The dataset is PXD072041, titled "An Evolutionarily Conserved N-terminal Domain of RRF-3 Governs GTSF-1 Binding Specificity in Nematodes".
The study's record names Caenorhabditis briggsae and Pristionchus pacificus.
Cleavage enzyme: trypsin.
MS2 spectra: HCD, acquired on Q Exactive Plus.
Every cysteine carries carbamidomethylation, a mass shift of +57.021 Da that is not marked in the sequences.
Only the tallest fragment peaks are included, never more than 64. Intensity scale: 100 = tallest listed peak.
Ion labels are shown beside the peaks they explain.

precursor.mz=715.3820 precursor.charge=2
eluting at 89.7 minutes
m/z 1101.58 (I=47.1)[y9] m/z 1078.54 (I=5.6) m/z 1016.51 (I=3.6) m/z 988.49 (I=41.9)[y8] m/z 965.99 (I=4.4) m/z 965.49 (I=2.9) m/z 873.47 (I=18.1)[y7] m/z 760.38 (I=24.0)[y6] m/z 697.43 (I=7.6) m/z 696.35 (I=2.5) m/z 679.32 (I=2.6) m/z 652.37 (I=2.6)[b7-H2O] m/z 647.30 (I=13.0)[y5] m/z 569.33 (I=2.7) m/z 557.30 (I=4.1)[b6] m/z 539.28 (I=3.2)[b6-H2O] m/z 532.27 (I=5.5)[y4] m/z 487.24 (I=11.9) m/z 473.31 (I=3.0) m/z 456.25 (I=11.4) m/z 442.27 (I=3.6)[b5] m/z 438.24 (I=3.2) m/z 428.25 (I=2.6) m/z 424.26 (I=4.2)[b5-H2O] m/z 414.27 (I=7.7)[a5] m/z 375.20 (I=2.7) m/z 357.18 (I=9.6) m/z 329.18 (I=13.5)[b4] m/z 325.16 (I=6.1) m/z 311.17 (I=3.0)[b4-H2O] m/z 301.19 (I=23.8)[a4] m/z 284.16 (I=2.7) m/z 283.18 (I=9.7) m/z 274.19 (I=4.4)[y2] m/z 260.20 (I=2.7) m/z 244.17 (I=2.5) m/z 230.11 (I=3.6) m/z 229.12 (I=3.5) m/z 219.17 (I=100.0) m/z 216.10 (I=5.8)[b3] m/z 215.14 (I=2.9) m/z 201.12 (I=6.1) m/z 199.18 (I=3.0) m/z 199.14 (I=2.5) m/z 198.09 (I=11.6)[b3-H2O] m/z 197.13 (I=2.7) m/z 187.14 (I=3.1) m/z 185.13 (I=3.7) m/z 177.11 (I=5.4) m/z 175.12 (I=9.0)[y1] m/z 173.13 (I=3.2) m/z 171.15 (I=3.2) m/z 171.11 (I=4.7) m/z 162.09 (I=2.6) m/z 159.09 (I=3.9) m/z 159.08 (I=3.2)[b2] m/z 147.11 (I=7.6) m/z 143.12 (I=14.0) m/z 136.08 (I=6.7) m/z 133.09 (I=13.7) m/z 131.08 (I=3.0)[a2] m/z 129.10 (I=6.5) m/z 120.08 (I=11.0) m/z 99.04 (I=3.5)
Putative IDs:
#1 GTGILDILDEEVR: 99%
Chemical formula: C61H104N16O23 | Monoisotopic mass: 1428.7460 Da | Matched intensity: 44% | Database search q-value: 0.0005 | From protein: Myosin motor domain-containing protein (WBGene00206056, A0A8R1YPX8) | Location: 538-550 | Measured neutral mass: 1428.749 Da | Residues the ladder does not order: G1-T2